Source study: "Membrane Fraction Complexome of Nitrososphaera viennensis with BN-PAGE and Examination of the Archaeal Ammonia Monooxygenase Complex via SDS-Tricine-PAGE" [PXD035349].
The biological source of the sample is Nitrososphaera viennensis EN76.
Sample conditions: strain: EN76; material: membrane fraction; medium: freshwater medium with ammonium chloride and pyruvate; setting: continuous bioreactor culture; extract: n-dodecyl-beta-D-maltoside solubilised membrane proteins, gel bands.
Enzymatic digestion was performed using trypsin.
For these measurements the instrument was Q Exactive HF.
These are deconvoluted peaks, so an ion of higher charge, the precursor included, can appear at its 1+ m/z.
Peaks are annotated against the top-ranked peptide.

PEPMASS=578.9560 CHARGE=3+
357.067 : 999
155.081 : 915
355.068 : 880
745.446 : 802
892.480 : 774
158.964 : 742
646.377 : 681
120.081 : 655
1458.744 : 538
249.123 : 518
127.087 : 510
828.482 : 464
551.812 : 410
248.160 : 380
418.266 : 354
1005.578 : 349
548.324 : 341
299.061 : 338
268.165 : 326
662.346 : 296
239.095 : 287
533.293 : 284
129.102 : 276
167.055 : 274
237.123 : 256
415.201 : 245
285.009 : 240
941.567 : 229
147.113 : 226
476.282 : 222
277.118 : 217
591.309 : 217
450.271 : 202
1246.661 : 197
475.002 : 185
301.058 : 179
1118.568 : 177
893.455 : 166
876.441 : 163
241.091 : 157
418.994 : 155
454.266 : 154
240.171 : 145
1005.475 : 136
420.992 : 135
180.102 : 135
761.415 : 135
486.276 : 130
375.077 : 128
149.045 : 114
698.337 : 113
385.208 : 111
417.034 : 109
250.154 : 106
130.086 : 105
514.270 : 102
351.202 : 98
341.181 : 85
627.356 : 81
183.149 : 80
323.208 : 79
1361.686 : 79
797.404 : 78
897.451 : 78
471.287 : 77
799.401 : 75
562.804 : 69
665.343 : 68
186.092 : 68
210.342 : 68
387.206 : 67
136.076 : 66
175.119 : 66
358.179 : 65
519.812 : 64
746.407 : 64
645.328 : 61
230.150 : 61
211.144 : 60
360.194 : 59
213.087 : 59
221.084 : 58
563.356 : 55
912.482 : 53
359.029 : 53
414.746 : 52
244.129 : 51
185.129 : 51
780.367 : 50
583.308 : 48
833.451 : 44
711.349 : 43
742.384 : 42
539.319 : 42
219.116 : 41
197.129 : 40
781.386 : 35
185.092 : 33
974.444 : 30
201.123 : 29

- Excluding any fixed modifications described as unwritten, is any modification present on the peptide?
  Negative.

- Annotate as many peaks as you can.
  175.119 -> y1, 476.282 -> y4, 591.309 -> y5, 662.346 -> y6, 761.415 -> y7, 876.441 -> y8, 1005.475 -> y9, 1118.568 -> y10, 1246.661 -> y11, 1361.686 -> y12, 1458.744 -> y13, 277.118 -> b2, 974.444 -> b8, 249.123 -> a2, 120.081 -> imm. F

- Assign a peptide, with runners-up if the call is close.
  FEPDKLEDVADSITR
Conf.: 99%

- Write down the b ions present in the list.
  b2 and b8.